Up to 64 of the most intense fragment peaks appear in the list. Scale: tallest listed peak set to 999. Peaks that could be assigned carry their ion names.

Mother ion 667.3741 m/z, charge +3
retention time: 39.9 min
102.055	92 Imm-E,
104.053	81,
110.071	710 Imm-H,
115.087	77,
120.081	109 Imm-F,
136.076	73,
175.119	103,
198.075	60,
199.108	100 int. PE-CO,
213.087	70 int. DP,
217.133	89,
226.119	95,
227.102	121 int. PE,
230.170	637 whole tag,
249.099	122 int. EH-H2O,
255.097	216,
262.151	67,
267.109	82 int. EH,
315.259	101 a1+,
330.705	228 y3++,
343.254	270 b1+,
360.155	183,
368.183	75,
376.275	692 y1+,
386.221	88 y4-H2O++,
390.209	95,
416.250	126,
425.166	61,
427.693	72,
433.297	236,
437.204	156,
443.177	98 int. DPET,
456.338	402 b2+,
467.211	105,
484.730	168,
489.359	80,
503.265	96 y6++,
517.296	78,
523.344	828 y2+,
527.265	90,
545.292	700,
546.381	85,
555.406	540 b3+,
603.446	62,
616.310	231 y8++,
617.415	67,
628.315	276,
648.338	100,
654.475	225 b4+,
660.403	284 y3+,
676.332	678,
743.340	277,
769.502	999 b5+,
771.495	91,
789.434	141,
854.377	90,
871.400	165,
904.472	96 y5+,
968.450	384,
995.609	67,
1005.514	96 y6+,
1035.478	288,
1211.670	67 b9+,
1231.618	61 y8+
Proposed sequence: [TMT6plex]-LLVVDPETDEHFK[TMT6plex]
ID confidence: 0.99
Modifications: a TMT 6/10/11-plex tag on the N-terminus and a TMT 6/10/11-plex tag on K13
Molecular formula: C86[13C]8H148N18[15N]2O27
Error: -1.4 ppm
Intensity explained: 56%
Backbone bonds with an ion: 11 of 12
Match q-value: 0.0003
From protein: Na(+)/H(+) exchange regulatory cofactor NHE-RF2 (NHERF2, Q15599)
Order taken from the database: P6-E7

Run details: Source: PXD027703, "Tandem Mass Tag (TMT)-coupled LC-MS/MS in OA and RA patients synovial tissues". The sample comes from Homo sapiens. The sample: run type: fraction series; material: synovial tissue; mixed groups: rheumatoid arthritis pools and osteoarthritis pools; extract: high pH reversed-phase peptide fraction. Protein cleavage by trypsin. MS2 spectra: HCD, acquired on Q Exactive.